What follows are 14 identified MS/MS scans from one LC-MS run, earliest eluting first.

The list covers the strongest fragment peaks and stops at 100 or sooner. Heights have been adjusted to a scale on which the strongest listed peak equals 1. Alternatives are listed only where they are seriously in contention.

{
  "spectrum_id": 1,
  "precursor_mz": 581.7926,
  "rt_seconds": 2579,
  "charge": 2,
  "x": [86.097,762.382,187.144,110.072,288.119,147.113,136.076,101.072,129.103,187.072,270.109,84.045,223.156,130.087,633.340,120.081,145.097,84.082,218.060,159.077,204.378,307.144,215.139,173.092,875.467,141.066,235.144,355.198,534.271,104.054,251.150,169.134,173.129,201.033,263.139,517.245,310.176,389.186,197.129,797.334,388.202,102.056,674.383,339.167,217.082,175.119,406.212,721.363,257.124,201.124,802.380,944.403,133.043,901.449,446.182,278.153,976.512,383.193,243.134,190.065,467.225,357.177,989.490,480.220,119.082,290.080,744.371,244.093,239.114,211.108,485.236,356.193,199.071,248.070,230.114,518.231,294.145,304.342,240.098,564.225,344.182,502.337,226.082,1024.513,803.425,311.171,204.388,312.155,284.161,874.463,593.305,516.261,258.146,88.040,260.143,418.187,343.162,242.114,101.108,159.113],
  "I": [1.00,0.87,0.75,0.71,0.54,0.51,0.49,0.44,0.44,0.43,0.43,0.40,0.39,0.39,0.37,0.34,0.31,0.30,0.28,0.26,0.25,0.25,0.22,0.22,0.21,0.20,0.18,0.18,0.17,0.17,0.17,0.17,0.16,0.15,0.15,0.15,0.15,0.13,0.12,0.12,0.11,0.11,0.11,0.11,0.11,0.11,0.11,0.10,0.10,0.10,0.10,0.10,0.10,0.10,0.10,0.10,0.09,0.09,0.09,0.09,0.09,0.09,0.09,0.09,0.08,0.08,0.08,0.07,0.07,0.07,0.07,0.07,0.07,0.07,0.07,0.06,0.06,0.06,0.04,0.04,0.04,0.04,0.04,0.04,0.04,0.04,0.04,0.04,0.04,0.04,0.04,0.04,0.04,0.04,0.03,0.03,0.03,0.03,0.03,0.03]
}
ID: ADTIEVQQMK (prob. 99%)
Elemental formula: C48H83N13O18S | Precursor mass error: +0.6 ppm | Share of listed intensity explained: 48% | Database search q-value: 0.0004 | Stretches of unproven order: A1-D2
Peaks accounted for: 147.113 = y1+, 278.153 = y2+, 406.212 = y3+, 534.271 = y4+, 633.340 = y5+, 762.382 = y6+, 875.467 = y7+, 976.512 = y8+, 187.072 = b2+, 288.119 = b3+, 129.103 = y1-H2O+, 130.087 = y1-NH3+, 260.143 = y2-H2O+, 388.202 = y3-H2O+, 389.186 = y3-NH3+, 516.261 = y4-H2O+, 517.245 = y4-NH3+, 744.371 = y6-H2O+, 270.109 = b3-H2O+, 383.193 = b4-H2O+, 159.077 = a2+, 339.167 = int(EVQ-H2O), 344.182 = int(TIE), 356.193 = int(VQQ), 357.177 = int(EVQ), 485.236 = int(EVQQ), 84.045 = imm. E-H2O, 84.082 = imm. K-NH3, 86.097 = imm. L/I, 88.040 = imm. D, 101.072 = imm. Q, 101.108 = imm. K, 102.056 = imm. E, 104.054 = imm. M

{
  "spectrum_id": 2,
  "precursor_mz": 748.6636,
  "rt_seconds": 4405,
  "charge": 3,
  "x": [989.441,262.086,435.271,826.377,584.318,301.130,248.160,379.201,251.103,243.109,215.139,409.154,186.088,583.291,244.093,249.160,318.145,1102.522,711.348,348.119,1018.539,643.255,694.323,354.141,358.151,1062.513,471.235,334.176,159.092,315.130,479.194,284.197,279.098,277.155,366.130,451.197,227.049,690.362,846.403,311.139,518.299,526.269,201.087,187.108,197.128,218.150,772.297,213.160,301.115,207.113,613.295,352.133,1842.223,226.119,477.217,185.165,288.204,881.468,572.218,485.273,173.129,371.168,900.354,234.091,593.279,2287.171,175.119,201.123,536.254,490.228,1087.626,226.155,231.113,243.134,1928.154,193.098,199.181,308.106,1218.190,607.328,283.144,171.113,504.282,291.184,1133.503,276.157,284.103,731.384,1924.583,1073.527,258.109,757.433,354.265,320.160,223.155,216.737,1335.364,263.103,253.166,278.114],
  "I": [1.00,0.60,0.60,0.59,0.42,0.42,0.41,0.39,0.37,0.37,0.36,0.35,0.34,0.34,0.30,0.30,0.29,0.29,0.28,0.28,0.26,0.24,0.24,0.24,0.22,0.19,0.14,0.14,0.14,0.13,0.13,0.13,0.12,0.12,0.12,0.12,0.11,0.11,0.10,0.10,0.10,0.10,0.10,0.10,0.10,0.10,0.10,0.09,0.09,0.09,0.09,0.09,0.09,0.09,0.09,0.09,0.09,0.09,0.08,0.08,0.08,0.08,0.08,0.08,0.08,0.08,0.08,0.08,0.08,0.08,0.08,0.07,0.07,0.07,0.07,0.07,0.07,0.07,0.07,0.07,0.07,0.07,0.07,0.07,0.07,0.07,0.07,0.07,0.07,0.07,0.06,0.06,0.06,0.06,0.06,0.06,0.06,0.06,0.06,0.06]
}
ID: TC(cam)FYAEQGGQIYDQGFMTK (prob. 99%)
Elemental formula: C99H142N24O32S2 | Precursor mass error: +1.2 ppm | Share of listed intensity explained: 37% | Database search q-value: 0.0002 | Stretches of unproven order: T1-C2, G8-Q10, T18-K19
Peaks accounted for: 248.160 = y2+, 379.201 = y3+, 526.269 = y4+, 583.291 = y5+, 711.348 = y6+, 826.377 = y7+, 989.441 = y8+, 1102.522 = y9+, 262.086 = b2+, 409.154 = b3+, 572.218 = b4+, 643.255 = b5+, 772.297 = b6+, 900.354 = b7+, 283.144 = y5-H2O++, 694.323 = y6-NH3+, 234.091 = a2+, 243.109 = int(QGG), 301.115 = int(DQG), 315.130 = int(EQG), 371.168 = int(QGGQ)

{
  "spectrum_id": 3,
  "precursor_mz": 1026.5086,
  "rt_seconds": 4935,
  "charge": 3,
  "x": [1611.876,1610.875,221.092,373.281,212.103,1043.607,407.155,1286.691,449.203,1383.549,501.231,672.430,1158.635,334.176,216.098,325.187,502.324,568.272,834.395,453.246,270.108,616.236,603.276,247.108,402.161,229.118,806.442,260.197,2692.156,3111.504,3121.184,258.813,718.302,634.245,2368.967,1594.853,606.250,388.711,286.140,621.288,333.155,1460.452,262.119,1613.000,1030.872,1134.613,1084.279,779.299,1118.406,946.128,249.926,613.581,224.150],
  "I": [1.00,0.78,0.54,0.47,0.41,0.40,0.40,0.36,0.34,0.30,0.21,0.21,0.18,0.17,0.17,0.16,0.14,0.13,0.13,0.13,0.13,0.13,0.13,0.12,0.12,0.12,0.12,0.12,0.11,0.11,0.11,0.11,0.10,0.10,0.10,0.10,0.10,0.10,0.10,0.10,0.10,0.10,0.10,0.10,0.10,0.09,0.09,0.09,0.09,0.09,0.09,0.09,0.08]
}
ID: YGIDATNVGDEGGFAPNIQDNKEGLELLK (prob. 90%)
Elemental formula: C134H209N35O48 | Precursor mass error: +1.6 ppm | Share of listed intensity explained: 67% | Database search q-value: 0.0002 | Stretches of unproven order: Y1-G2, A5-T6, N7-V8, G9-A15, P16-I18, N21-E23, G24-L25, L28-K29
Peaks accounted for: 260.197 = y2+, 373.281 = y3+, 502.324 = y4+, 672.430 = y6+, 1043.607 = y9+, 1158.635 = y10+, 1286.691 = y11+, 1610.875 = y14+, 221.092 = b2+, 334.176 = b3+, 449.203 = b4+, 621.288 = b6+, 834.395 = b8+, 603.276 = b6-H2O+, 718.302 = b7-NH3+, 212.103 = int(PN), 216.098 = int(TN), 229.118 = int(ID), 262.119 = int(GGF), 286.140 = int(GID), 325.187 = int(PNI), 333.155 = int(GGFA), 402.161 = int(DATN), 453.246 = int(PNIQ), 568.272 = int(PNIQD), 1611.876 = y14+ isotope

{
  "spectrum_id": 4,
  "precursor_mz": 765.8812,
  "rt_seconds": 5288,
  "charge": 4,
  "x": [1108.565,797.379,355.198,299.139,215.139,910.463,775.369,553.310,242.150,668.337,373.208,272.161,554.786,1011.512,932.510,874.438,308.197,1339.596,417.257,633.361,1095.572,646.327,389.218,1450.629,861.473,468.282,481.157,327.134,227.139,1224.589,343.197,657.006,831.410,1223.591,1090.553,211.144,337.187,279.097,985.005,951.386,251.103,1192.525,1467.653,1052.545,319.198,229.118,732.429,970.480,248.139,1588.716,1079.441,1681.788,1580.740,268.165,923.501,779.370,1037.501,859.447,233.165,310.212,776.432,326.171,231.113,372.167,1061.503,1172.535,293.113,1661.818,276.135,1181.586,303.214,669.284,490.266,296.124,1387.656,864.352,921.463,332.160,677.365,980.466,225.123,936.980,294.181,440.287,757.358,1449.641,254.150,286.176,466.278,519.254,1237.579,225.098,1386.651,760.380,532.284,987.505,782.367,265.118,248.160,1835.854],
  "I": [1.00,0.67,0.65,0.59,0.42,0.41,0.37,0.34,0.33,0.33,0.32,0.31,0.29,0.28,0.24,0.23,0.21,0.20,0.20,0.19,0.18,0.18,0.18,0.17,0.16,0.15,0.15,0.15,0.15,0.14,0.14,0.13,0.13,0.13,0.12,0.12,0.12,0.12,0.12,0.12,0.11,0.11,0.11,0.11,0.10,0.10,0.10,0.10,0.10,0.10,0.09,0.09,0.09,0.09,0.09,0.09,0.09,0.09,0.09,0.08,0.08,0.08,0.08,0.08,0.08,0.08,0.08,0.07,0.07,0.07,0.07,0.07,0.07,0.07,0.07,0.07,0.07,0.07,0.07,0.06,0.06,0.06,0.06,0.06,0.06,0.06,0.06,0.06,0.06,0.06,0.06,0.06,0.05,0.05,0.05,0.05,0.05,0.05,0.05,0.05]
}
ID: SALTIQFIQSHFVSDYDPTIEDSYRK (prob. 98%)
Elemental formula: C138H206N34O45 | Precursor mass error: +2.6 ppm | Share of listed intensity explained: 43% | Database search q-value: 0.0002 | Stretches of unproven order: S1-L3, I5-V13, S14-D15, R25-K26
Peaks accounted for: 303.214 = y2+, 466.278 = y3+, 553.310 = y4+, 668.337 = y5+, 797.379 = y6+, 910.463 = y7+, 1011.512 = y8+, 1108.565 = y9+, 554.786 = y9++, 1223.591 = y10+, 1386.651 = y11+, 1588.716 = y13+, 272.161 = b3+, 373.208 = b4+, 779.370 = y6-H2O+, 1090.553 = y9-H2O+, 254.150 = b3-H2O+, 355.198 = b4-H2O+, 468.282 = b5-H2O+, 268.165 = int(ALT-H2O), 286.176 = int(ALT), 343.197 = int(TIQ), 372.167 = int(SHF), 389.218 = int(IQF), 481.157 = int(SDYD), 490.266 = int(TIQF), 1224.589 = y10+ isotope, 1387.656 = y11+ isotope

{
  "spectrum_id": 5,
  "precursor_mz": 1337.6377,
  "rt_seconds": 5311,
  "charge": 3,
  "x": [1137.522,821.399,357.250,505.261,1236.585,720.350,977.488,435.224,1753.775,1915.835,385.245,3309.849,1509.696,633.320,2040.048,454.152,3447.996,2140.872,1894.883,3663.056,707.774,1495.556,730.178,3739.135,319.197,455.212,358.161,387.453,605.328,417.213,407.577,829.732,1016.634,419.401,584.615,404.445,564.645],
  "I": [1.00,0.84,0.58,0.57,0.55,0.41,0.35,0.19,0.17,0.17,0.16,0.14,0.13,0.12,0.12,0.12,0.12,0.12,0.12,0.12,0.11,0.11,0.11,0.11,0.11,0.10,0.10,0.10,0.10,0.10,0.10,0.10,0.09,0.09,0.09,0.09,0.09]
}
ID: LSAIYGGTYM(ox)LDKPIDEIVYDESGQVC(cam)GVTSQGETAK (prob. 90%)
Elemental formula: C173H272N42O63S2 | Precursor mass error: +2.5 ppm | Share of listed intensity explained: 69% | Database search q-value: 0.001 | Stretches of unproven order: L1-I4, Y5-G6, G7-V19, Y20-Q25, G28-V29, G33-E34, T35-K37
Peaks accounted for: 319.197 = y3+, 505.261 = y5+, 633.320 = y6+, 720.350 = y7+, 821.399 = y8+, 977.488 = y10+, 1137.522 = y11+, 1236.585 = y12+, 1915.835 = y18+, 385.245 = b4+, 605.328 = b6+, 357.250 = a4+, 358.161 = int(IDE), 435.224 = int(SAIY), 455.212 = int(PIDE)

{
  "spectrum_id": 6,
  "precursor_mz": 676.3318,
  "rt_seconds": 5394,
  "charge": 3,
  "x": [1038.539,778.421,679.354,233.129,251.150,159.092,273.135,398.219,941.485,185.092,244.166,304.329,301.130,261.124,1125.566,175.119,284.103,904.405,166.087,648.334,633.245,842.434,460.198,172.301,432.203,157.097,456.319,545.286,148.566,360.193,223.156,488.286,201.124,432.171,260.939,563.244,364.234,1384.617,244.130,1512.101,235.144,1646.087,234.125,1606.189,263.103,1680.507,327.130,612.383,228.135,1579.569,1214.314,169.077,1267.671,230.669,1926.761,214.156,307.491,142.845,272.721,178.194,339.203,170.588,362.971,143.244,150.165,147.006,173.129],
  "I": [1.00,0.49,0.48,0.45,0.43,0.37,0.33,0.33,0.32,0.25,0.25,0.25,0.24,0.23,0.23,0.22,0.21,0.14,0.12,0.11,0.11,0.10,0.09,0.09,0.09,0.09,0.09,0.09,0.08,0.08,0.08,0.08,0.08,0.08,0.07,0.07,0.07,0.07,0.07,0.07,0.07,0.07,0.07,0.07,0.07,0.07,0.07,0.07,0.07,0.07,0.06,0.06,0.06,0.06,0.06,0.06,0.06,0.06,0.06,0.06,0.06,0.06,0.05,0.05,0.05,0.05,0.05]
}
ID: NWMNSIGVSPYVNNLYR (prob. 99%)
Elemental formula: C91H135N25O26S | Precursor mass error: +0.2 ppm | Share of listed intensity explained: 56% | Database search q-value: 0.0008 | Stretches of unproven order: N1-W2, N4-S5, I6-V8, N13-Y16
Peaks accounted for: 175.119 = y1+, 679.354 = y5+, 778.421 = y6+, 941.485 = y7+, 1038.539 = y8+, 1125.566 = y9+, 301.130 = b2+, 432.171 = b3+, 633.245 = b5+, 284.103 = b2-NH3+, 273.135 = a2+, 157.097 = int(GV), 173.129 = int(SI-CO), 185.092 = int(SP), 201.124 = int(SI), 228.135 = int(NL), 233.129 = int(PY-CO), 244.130 = int(GVS), 261.124 = int(PY), 360.193 = int(PYV), 159.092 = imm. W

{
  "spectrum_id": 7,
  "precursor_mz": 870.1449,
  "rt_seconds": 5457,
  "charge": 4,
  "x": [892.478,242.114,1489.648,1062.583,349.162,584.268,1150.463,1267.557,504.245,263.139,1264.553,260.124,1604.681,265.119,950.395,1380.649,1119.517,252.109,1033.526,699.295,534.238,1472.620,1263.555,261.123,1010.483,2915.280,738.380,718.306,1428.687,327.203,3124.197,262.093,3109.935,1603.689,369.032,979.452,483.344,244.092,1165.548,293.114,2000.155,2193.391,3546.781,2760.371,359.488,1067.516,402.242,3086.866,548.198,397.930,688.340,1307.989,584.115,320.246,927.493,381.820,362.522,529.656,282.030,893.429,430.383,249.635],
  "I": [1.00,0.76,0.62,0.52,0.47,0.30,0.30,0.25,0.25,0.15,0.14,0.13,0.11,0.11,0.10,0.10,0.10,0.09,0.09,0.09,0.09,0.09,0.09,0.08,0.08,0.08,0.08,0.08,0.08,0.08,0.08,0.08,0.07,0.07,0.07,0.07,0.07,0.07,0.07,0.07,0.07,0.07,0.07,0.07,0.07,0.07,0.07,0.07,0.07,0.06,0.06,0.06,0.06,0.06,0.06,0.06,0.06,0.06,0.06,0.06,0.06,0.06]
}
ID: YPLC(cam)VRPFYTMPDPHNPELSNSYDMFMR (prob. 90%)
Elemental formula: C156H225N39O44S4 | Precursor mass error: +1.6 ppm | Share of listed intensity explained: 30% | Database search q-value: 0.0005 | Stretches of unproven order: Y1-P2, L3-C4, V5-F8, Y9-M11, P12-H15, P17-E18, S20-Y23, M25-R28
Peaks accounted for: 584.268 = y4+, 699.295 = y5+, 1150.463 = y9+, 1263.555 = y10+, 1489.648 = y12+, 1603.689 = y13+, 261.123 = b2+, 534.238 = b4+, 1033.526 = b8+, 1428.687 = b11+, 1472.620 = y12-NH3+, 349.162 = int(PHN), 688.340 = int(PHNPEL), 1604.681 = y13+ isotope

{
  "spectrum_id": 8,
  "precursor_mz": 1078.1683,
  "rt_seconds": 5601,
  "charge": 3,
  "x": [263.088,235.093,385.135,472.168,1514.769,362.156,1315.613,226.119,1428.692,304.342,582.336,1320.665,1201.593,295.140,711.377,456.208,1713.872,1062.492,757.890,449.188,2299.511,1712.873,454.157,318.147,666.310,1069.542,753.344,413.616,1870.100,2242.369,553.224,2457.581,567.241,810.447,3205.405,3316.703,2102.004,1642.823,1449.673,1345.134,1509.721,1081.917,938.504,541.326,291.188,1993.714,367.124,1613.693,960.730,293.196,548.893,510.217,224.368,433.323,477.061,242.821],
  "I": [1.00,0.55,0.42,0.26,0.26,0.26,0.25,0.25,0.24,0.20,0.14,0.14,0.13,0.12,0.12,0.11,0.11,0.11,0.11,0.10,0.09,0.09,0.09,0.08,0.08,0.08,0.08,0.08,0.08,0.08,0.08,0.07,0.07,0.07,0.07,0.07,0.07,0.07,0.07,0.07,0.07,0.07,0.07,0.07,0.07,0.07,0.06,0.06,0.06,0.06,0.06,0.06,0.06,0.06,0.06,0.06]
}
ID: MMVSPDGDVTVTNDGATILDMMQVEHQVAK (prob. 90%)
Elemental formula: C134H222N36O48S4 | Precursor mass error: -2.8 ppm | Share of listed intensity explained: 48% | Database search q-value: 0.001 | Stretches of unproven order: P5-G15, T17-I18, D20-M21, H26-K30
Peaks accounted for: 582.336 = y5+, 711.377 = y6+, 810.447 = y7+, 938.504 = y8+, 1069.542 = y9+, 1315.613 = y11+, 1428.692 = y12+, 1642.823 = y14+, 1713.872 = y15+, 263.088 = b2+, 362.156 = b3+, 449.188 = b4+, 235.093 = a2+, 318.147 = int(MVS), 385.135 = int(PDGD)

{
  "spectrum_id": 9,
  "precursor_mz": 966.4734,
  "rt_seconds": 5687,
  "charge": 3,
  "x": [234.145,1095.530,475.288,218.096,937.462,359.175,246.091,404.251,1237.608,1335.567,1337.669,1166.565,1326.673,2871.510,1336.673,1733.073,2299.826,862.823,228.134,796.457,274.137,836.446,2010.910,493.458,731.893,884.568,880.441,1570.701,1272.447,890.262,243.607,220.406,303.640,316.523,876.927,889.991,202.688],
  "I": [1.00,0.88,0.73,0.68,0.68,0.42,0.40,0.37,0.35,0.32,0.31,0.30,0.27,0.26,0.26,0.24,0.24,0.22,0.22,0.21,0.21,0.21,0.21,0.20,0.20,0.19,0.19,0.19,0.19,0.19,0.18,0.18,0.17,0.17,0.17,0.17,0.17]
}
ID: NMITGTSQADC(cam)GVLIVAAGTGEFEAGISK (prob. 90%)
Elemental formula: C122H201N33O44S2 | Precursor mass error: +1.3 ppm | Share of listed intensity explained: 62% | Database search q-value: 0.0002 | Stretches of unproven order: N1-M2, T4-V13, G19-T20, E22-E24, G26-I27, S28-K29
Peaks accounted for: 234.145 = y2+, 404.251 = y4+, 475.288 = y5+, 880.441 = y8+, 937.462 = y9+, 1095.530 = y11+, 1166.565 = y12+, 1237.608 = y13+, 1336.673 = y14+, 1326.673 = y27++, 246.091 = b2+, 359.175 = b3+, 1335.567 = b13+, 218.096 = a2+, 1337.669 = y14+ isotope

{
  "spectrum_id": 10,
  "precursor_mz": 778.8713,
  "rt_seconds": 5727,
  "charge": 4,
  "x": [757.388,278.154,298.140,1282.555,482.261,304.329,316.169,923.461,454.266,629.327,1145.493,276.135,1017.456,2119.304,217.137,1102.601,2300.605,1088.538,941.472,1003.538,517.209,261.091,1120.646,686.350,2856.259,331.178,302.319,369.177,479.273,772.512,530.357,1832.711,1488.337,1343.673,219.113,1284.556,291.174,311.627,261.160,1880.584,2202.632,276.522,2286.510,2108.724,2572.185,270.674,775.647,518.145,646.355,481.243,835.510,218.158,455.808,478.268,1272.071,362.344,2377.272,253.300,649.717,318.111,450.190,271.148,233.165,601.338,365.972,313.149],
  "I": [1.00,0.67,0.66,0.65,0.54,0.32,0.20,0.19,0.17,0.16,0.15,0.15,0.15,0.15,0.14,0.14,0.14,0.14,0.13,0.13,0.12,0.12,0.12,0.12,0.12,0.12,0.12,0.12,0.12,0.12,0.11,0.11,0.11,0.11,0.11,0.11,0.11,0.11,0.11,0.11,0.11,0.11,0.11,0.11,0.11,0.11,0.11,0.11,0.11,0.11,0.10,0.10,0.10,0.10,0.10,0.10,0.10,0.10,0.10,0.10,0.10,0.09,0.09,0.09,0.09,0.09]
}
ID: APEALFQPSFLGMEAAGIHETC(cam)YNSIMK (prob. 90%)
Elemental formula: C138H210N34O42S3 | Precursor mass error: +1.8 ppm | Share of listed intensity explained: 52% | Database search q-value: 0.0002 | Stretches of unproven order: A1-E3, P8-S9, L11-I18, E20-N24, S25-I26, M27-K28
Peaks accounted for: 278.154 = y2+, 478.268 = y4+, 1145.493 = y9+, 1282.555 = y10+, 298.140 = b3+, 369.177 = b4+, 482.261 = b5+, 629.327 = b6+, 757.388 = b7+, 941.472 = b9+, 1088.538 = b10+, 923.461 = b9-H2O+, 454.266 = a5+, 601.338 = a6+, 233.165 = int(LF-CO), 261.091 = int(ME), 261.160 = int(LF), 276.135 = int(FQ), 313.149 = int(QPS), 318.111 = int(GME), 481.243 = int(IHET), 686.350 = int(PEALFQ)

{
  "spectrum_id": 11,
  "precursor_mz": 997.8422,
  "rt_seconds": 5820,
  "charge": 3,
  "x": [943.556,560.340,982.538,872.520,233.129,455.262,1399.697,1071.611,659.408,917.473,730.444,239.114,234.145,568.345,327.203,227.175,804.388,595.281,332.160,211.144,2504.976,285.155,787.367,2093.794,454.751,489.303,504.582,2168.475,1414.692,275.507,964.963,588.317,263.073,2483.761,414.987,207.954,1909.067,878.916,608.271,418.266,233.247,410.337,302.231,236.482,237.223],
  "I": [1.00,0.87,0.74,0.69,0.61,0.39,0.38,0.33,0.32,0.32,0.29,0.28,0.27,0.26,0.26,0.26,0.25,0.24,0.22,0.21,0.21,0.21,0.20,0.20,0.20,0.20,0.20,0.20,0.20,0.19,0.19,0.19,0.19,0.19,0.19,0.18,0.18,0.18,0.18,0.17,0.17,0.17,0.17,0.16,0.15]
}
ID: IIAAAQSDFPTSPYASDGQQAAAAVAAALSK (prob. 90%)
Elemental formula: C131H207N35O45 | Precursor mass error: +2.1 ppm | Share of listed intensity explained: 44% | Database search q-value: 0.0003 | Stretches of unproven order: A3-Q6, S7-F9, P10-Q19, A28-L29, S30-K31
Peaks accounted for: 234.145 = y2+, 418.266 = y4+, 489.303 = y5+, 560.340 = y6+, 659.408 = y7+, 730.444 = y8+, 872.520 = y10+, 943.556 = y11+, 1071.611 = y12+, 227.175 = b2+, 568.345 = b6+, 917.473 = b9+, 285.155 = int(AAAA), 327.203 = int(IAAA), 332.160 = int(PYA)

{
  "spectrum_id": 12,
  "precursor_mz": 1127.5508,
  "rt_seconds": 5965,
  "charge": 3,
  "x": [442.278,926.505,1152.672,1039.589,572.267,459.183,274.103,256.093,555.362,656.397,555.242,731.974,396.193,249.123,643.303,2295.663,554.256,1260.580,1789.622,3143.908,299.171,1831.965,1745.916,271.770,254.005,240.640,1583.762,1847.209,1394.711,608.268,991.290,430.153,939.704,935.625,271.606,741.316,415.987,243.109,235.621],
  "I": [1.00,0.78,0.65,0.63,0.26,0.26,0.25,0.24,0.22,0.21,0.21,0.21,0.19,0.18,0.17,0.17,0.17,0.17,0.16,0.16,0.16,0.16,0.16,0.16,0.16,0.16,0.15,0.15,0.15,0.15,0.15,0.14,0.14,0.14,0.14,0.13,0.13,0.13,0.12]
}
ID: DTGANLAIC(cam)QWGFDDEANHLLLQNELPAVR (prob. 90%)
Elemental formula: C147H226N42O48S | Precursor mass error: +1.5 ppm | Share of listed intensity explained: 60% | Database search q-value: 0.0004 | Stretches of unproven order: D1-G3, A4-N5, I8-D14, D15-L20, Q23-E25, P27-R30
Peaks accounted for: 442.278 = y4+, 555.362 = y5+, 926.505 = y8+, 1039.589 = y9+, 1152.672 = y10+, 1831.965 = y16+, 274.103 = b3+, 459.183 = b5+, 572.267 = b6+, 643.303 = b7+, 256.093 = b3-H2O+, 554.256 = b6-H2O+, 555.242 = b6-NH3+, 243.109 = int(QN), 299.171 = int(ANL), 430.153 = int(DEAN)

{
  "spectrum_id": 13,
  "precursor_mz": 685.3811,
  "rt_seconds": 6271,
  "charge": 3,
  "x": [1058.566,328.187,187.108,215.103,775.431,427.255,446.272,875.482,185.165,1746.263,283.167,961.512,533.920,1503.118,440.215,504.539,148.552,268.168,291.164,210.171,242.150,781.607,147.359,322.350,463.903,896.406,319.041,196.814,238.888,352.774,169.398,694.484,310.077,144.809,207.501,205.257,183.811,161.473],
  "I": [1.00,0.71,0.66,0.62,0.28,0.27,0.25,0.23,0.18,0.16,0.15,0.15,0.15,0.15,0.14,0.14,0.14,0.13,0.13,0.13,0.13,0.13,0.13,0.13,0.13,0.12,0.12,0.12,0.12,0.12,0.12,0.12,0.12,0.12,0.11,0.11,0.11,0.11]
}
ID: DVLVLGATNIPWTLDSAIR (prob. 90%)
Elemental formula: C93H152N24O28 | Precursor mass error: +0.3 ppm | Share of listed intensity explained: 51% | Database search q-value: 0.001 | Stretches of unproven order: D1-V2, L5-I10, T13-D15, S16-R19
Peaks accounted for: 446.272 = y4+, 775.431 = y7+, 961.512 = y8+, 1058.566 = y9+, 215.103 = b2+, 328.187 = b3+, 427.255 = b4+, 187.108 = a2+, 242.150 = int(LGA)

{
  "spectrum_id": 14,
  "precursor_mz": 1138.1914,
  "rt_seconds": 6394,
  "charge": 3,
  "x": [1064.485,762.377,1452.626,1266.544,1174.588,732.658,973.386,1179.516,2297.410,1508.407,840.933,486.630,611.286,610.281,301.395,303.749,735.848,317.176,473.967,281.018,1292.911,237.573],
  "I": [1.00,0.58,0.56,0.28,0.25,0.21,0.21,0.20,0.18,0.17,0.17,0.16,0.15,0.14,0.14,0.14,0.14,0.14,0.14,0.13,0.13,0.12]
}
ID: IDRFTEPPAFGPMC(cam)DLLWSDPLEDYGNEK (prob. 90%)
Elemental formula: C153H222N36O49S2 | Precursor mass error: +2.8 ppm | Share of listed intensity explained: 57% | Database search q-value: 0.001 | Stretches of unproven order: I1-E6, P7-F10, G11-L17, P21-D24, Y25-K29
Peaks accounted for: 610.281 = y5+, 1064.485 = y9+, 1179.516 = y10+, 1266.544 = y11+, 1452.626 = y12+, 762.377 = b6+, 1174.588 = b10+

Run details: Protease used: trypsin. Measurements were performed with Q Exactive as the instrument.